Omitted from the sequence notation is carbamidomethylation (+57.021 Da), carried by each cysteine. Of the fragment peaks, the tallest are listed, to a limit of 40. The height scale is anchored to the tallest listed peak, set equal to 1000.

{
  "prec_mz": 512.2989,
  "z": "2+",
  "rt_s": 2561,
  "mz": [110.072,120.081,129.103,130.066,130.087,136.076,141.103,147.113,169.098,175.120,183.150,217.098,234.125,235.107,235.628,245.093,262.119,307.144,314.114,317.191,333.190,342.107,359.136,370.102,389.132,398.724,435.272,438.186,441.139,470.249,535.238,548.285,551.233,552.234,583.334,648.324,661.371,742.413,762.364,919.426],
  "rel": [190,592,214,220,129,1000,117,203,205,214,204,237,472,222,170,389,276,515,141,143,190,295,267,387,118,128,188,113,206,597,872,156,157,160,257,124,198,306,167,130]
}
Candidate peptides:
  APLPLDELR, probability 0.90
Monoisotopic mass: 1022.5760 Da; Error: +7.0 ppm; Explained intensity: 8%; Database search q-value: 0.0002; Order not fixed by the main ion series: A1-P2, P4-L8
Interpreted peaks: 742.413 (y6); 175.120 (y1); 169.098 (b2); 141.103 (a2)
Further peaks fit a co-eluting peptide: NFNLPMCK/2 at m/z 512.24, with 147.113 (y1); 262.119 (b2); 307.144 (y2); 438.186 (y3); 535.238 (y4); 648.324 (y5); 762.364 (y6)

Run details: The proteins underwent trypsin digestion. Peptides were fragmented with HCD and the spectra were recorded on Q Exactive HF-X.